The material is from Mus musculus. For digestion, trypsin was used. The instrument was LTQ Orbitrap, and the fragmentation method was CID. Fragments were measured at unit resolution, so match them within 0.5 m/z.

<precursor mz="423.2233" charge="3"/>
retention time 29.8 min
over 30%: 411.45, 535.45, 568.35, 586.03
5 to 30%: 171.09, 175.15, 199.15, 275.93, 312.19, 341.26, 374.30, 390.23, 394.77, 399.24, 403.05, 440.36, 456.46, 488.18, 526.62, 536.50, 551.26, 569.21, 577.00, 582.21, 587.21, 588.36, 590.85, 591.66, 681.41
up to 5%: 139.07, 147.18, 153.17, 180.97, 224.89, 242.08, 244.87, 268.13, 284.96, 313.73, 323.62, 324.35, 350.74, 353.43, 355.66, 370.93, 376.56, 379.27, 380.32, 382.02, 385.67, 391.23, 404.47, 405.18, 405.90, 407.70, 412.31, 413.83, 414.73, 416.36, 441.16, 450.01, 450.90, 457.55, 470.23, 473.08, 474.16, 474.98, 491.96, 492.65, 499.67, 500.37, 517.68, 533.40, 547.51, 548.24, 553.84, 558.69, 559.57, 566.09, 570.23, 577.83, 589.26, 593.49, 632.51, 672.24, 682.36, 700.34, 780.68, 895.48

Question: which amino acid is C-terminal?
Arginine, symbol R.

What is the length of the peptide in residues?
11 amino acid residues.

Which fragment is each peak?
175.15 y1+ +R; 312.19 y2+ +H; 440.36 y3+ +Q; 568.35 y4+ +Q; 681.41 y5+ +L; 341.26 y5++; 456.46 y7++ +MV; 491.96 y8++ +A; 535.45 y9++ +S; 586.03 y10++ +T; 199.15 b2+ +PT; 488.18 b5+ +SAM; 350.74 b7++ +VL; 551.26 y4-NH3+; 577.00 y10-H2O++; 268.13 b3-H2O+; 171.09 a2+; 569.21 y4+ 13C

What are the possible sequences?
PTSAMVLQQHR [confident]